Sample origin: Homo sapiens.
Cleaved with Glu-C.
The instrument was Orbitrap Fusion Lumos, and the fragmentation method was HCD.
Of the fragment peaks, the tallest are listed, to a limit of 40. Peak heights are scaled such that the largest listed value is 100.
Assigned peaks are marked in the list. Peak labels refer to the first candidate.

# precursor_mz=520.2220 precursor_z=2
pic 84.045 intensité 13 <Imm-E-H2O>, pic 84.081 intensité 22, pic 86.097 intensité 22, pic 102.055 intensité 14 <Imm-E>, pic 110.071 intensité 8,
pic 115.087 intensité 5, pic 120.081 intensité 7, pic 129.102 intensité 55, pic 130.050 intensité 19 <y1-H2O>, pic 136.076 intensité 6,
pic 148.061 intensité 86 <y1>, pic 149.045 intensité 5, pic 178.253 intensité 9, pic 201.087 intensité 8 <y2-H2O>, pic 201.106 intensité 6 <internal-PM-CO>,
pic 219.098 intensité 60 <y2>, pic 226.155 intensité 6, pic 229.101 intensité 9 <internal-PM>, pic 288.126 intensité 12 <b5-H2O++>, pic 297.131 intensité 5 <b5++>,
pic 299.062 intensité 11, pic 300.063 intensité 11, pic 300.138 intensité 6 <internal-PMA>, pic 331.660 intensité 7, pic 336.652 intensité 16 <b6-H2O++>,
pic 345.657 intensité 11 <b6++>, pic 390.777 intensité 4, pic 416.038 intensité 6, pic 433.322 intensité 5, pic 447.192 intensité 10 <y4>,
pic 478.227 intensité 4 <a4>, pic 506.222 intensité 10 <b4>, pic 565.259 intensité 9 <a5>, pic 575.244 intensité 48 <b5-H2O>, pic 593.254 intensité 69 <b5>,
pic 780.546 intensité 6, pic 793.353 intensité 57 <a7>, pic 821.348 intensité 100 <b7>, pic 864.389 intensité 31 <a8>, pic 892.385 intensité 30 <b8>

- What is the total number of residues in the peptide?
  A total of 9 residues.

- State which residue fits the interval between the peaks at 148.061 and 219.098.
  The observed gap, 71.037, agrees with the residue mass of alanine (A), 71.037.

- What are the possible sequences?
  RSMMSPMAE, 99%

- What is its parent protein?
  Protein SON (SON, P18583), residues 1022 to 1030.

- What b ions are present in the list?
  b4, b5, b6, b7 and b8.